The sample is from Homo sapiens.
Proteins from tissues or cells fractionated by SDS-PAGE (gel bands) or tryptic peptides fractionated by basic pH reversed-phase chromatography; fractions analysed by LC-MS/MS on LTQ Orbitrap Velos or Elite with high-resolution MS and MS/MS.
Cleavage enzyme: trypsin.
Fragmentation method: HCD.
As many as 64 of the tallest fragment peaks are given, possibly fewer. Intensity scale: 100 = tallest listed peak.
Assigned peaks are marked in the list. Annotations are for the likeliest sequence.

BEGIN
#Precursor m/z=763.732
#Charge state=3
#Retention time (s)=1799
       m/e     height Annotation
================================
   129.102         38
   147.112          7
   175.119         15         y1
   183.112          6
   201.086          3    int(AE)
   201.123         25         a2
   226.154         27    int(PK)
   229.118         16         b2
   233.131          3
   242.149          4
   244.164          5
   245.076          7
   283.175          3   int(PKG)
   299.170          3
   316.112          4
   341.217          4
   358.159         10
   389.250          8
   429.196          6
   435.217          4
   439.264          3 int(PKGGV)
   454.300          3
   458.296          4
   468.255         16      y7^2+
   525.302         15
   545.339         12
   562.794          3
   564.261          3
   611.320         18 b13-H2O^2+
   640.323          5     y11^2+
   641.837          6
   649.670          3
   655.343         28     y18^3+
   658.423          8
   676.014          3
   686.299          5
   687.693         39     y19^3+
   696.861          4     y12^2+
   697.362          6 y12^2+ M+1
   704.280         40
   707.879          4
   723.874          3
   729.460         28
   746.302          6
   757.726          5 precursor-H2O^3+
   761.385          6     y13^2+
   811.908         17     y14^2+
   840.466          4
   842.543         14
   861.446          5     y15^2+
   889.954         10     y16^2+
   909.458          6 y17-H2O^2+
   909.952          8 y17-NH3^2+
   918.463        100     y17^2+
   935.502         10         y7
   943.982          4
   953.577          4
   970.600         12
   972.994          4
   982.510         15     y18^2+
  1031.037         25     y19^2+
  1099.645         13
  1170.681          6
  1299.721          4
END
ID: EVPKGGVTEISAADKAEEFRR - 99%
Mods: none
Calculated mass: 2288.1761 Da
Matched intensity: 57%
Cleavages seen: 11 of 20
Taxon: Homo sapiens
Residues whose order the peaks leave open: E1-V2, S11-D14, K15-R20